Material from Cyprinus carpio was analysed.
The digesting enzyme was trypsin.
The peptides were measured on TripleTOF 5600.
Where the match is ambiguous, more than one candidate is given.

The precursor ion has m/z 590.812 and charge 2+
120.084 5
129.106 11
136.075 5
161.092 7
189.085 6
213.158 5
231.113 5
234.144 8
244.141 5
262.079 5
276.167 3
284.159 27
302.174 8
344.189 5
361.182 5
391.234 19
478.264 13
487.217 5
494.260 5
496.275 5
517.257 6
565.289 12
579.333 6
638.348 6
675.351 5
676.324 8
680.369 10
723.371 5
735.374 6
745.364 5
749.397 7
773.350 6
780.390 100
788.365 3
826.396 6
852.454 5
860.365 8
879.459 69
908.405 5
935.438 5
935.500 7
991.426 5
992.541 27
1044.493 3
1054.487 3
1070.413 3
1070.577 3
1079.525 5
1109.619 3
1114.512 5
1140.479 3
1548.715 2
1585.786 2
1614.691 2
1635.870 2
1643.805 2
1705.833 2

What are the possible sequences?
TSLVSQSSPFK
Confidence in the match: 99%

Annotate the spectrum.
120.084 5 none
129.106 11 none
136.075 5 none
161.092 7 a2
189.085 6 b2
213.158 5 int(LV)
231.113 5 none
234.144 8 none
244.141 5 none
262.079 5 none
276.167 3 none
284.159 27 b3-H2O
302.174 8 b3
344.189 5 none
361.182 5 none
391.234 19 y3
478.264 13 y4
487.217 5 none
494.260 5 none
496.275 5 none
517.257 6 none
565.289 12 y5
579.333 6 none
638.348 6 none
675.351 5 y6-H2O
676.324 8 y6-NH3
680.369 10 none
723.371 5 none
735.374 6 none
745.364 5 none
749.397 7 none
773.350 6 none
780.390 100 y7
788.365 3 none
826.396 6 none
852.454 5 none
860.365 8 none
879.459 69 y8
908.405 5 none
935.438 5 none
935.500 7 none
991.426 5 none
992.541 27 y9
1044.493 3 none
1054.487 3 none
1070.413 3 none
1070.577 3 none
1079.525 5 none
1109.619 3 none
1114.512 5 none
1140.479 3 none
1548.715 2 none
1585.786 2 none
1614.691 2 none
1635.870 2 none
1643.805 2 none
1705.833 2 none

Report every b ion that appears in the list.
b2 and b3.

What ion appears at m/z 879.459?
At m/z 879.459 the ion is y8, which denotes the last 8 residues (VSQSSPFK), charge 1+.

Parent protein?
Macrophage-capping protein (A0A8C1XWS7), residues 318 to 328; number of other genes with the same peptide: 20.

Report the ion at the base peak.
The peak at m/z 780.390 is the ion y7, which here means the last 7 residues (SQSSPFK), charge 1+.